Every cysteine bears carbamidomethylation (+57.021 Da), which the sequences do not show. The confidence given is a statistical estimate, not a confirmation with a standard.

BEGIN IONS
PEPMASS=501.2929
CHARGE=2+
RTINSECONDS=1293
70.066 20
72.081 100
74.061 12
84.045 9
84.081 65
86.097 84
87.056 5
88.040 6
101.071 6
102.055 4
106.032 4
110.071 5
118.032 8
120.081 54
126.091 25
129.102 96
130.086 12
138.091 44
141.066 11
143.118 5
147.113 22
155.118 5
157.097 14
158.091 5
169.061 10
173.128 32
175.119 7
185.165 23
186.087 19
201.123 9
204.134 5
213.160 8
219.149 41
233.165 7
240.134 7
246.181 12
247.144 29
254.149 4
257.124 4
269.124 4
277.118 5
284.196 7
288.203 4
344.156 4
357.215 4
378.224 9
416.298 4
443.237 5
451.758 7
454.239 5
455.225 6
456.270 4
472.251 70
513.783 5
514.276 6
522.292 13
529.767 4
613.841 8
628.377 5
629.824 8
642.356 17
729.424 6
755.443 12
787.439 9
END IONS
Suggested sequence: VFIK[+42.0106]PGNGK
Estimated confidence: 90%
PTMs: acetylation on K4
Formula: C47H76N12O12
Share of listed intensity explained: 65%
Precursor neutral mass: 1000.571 Da
Peak identities:
72.081 → imm V
129.102 → y1-H2O
86.097 → imm L/I
472.251 → y5
84.081 → imm K-NH3
120.081 → imm F
219.149 → a2
247.144 → b2
126.091 → imm K(ac)-NH3
147.113 → y1
70.066 → imm P
642.356 → y6
130.086 → y1-NH3
755.443 → y7
378.224 → y7(2+)
284.196 → internal-IK[+42.0106]
451.758 → y8(2+)
455.225 → y5-NH3
143.118 → imm K(ac)
87.056 → imm N
204.134 → y2
269.124 → internal-PGN

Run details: Recorded for this sample: method: data-dependent acquisition. Protease: trypsin. For these spectra the fragmentation method was HCD.